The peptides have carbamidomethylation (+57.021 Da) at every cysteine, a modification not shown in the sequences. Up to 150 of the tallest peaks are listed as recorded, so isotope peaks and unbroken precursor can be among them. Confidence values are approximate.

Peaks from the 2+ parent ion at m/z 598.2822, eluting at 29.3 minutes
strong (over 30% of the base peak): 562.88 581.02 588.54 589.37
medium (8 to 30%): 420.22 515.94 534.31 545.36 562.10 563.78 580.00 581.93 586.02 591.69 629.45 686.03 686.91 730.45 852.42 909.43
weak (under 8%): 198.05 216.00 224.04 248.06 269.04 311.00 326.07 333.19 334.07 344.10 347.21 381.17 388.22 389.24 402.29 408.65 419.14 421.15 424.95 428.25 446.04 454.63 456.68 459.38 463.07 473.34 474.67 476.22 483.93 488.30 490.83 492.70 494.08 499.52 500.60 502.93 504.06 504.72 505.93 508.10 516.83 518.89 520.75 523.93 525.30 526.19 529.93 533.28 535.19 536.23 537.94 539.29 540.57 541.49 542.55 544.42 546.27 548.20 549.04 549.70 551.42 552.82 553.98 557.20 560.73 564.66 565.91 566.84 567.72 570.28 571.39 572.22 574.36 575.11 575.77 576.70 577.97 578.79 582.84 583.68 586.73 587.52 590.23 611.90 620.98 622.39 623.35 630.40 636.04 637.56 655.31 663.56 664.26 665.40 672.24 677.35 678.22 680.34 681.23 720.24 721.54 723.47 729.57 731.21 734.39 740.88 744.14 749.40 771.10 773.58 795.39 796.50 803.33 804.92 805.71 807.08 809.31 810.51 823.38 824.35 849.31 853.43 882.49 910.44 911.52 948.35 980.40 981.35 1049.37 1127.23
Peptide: GASAGGDGFEVTK
Estimated confidence: 98%
PTMs: none | Calculated mass: 1194.5517 Da | Intensity explained: 16% | Bonds covered: 8 of 12 | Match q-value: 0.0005 | Measured neutral mass: 1194.550 Da | Order taken from the database: G1-A2, G6-D7, G8-F9, T12-K13
Peak labels: 248.06 = y2; 269.04 = b4-H2O; 344.10 = b5; 347.21 = y3; 534.31 = y11++; 589.37 = precursor-H2O++; 680.34 = y6; 720.24 = b9; 849.31 = b10; 852.42 = y8; 853.43 = y8 13C; 909.43 = y9; 910.44 = y9 13C; 948.35 = b11; 980.40 = y10; 981.35 = y10 13C

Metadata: Peptides were generated by digestion with trypsin. Fragmentation mode: CID. Fragment masses are of low resolution, good to about 0.5 m/z.